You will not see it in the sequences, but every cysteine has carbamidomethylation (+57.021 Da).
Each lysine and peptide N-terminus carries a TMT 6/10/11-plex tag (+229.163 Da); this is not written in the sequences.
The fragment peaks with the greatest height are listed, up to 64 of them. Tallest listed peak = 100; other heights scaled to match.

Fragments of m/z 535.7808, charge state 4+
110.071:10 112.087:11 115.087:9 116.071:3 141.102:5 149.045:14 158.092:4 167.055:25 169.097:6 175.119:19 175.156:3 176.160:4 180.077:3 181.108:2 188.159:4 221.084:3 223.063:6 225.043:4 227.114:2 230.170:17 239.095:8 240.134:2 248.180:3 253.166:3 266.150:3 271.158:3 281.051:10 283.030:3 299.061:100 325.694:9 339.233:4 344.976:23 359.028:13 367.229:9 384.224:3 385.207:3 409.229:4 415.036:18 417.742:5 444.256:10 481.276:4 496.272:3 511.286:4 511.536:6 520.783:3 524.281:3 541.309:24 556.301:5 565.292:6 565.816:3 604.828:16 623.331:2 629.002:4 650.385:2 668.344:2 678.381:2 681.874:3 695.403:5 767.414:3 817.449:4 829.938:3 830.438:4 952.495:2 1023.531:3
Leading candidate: HES(ph)LRPAAGQSRPPTAR [very high, 99%]
Mods: phosphorylation on S3
Formula: C84[13C]4H148N30[15N]O29P
Monoisotopic mass: 2139.0901 Da
Explained intensity: 35%
Source protein: DCC-interacting protein 13-alpha (APPL1, Q9UKG1)
Taxon: Homo sapiens
Measured neutral mass: 2139.094 Da
Order taken from the database: S3-R5, A8-R12, P14-A16
What each peak is:
* 541.309 = y5
* 175.119 = y1
* 230.170 = tag ion
* 604.828 = y12++
* 112.087 = imm R-NH3
* 444.256 = y4
* 110.071 = imm H
* 367.229 = b1
* 511.536 = prec-H3PO4++++ isotope
* 565.292 = b3-H3PO4
* 556.301 = y11++
* 417.742 = b5-H3PO4++
* 158.092 = y1-NH3
* 511.286 = prec-H3PO4++++
* 339.233 = a1
* 524.281 = y5-NH3
* 767.414 = y7-NH3
* 496.272 = b2
* 271.158 = y5++
* 565.816 = b9-H3PO4++
* 520.783 = y10++
* 1023.531 = y10-NH3
* 240.134 = int(PAA)
* 952.495 = y9-NH3
* 678.381 = b4-H3PO4

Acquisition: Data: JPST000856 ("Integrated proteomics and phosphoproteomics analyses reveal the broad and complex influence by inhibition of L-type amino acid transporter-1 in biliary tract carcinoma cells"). Source species: Homo sapiens. Experimental condition: strain: KKU-100; material: biliary tract cancer cells; extract: IMAC phosphopeptide enrichment. The proteins underwent trypsin digestion. The mass spectrometer used for acquisition was Q Exactive.